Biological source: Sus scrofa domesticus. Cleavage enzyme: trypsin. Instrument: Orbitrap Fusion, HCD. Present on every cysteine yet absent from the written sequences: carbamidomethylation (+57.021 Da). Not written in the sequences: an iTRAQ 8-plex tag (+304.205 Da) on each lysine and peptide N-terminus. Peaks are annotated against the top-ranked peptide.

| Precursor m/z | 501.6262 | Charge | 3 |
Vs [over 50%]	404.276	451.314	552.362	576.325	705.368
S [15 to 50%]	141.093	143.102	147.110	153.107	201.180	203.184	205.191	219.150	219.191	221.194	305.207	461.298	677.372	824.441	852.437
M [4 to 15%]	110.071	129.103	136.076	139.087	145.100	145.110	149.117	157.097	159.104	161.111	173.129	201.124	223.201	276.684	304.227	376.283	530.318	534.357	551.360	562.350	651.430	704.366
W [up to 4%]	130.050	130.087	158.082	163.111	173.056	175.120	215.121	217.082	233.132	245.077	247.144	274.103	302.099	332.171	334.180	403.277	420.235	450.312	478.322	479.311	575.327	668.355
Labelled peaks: 451.314 y1 +K; 552.362 y2 +T; 276.684 y2(2+); 651.430 y3 +V; 404.276 b1 +V; 461.298 b2 +G; 576.325 b3 +N[Deamidated]; 705.368 b4 +E; 852.437 b5 +F; 534.357 y2-H2O; 376.283 a1; 677.372 a4; 824.441 a5; 173.056 int. GN[Deamidated]; 201.124 int. VT; 217.082 int. N[Deamidated]E-CO; 245.077 int. N[Deamidated]E; 247.144 int. FV; 302.099 int. GN[Deamidated]E
Putative IDs:
1) VGN[Deamidated]EFVTK	confident
Mods: deamidation on N3
Chemical formula: C54[13C]14H111N15[15N]2O20
Monoisotopic mass: 1501.8602 Da
Bonds covered: 7 of 7
Precursor neutral mass: 1501.857 Da
Order not shown by the fragments: none